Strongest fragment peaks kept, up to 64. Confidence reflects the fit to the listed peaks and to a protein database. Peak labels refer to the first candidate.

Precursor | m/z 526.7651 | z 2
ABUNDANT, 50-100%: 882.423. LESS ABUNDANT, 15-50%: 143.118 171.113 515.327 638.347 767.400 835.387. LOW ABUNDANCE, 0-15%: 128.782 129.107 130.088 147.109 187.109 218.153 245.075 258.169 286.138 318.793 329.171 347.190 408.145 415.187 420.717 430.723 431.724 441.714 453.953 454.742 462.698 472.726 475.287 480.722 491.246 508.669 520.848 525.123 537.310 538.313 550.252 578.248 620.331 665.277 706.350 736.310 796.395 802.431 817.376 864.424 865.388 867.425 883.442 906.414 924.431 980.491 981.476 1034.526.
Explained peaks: 218.153 [y2 +AK] | 347.190 [y3 +E] | 475.287 [y4 +K] | 638.347 [y5 +Y] | 767.400 [y6 +E] | 882.423 [y7 +D] | 441.714 [y7^2] | 981.476 [y8 +V] | 491.246 [y8^2] | 171.113 [b2 +AV] | 286.138 [b3 +D] | 415.187 [b4 +E] | 578.248 [b5 +Y] | 706.350 [b6 +K] | 835.387 [b7 +E] | 906.414 [b8 +A] | 130.088 [y1-17] | 620.331 [y5-18] | 864.424 [y7-18] | 865.388 [y7-17] | 817.376 [b7-18] | 143.118 [a2] | 550.252 [a5] | 245.075 [internal DE]
Top candidate: AVDEYKEAK, high, 99%
Mods: none
Calculated mass: 1051.5186 Da
Share of listed intensity explained: 65%
Precursor neutral mass: 1051.516 Da
Order not shown by the fragments: none

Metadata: Source organism: Actinidia chinensis. Recorded for this sample: material: extracellular vesicles from pollen; treatment: germinated pollen; medium: germination medium (10% sucrose, boric acid, calcium nitrate). Enzymatic digestion was performed using trypsin. The experiment used TripleTOF 6600 as its mass spectrometer.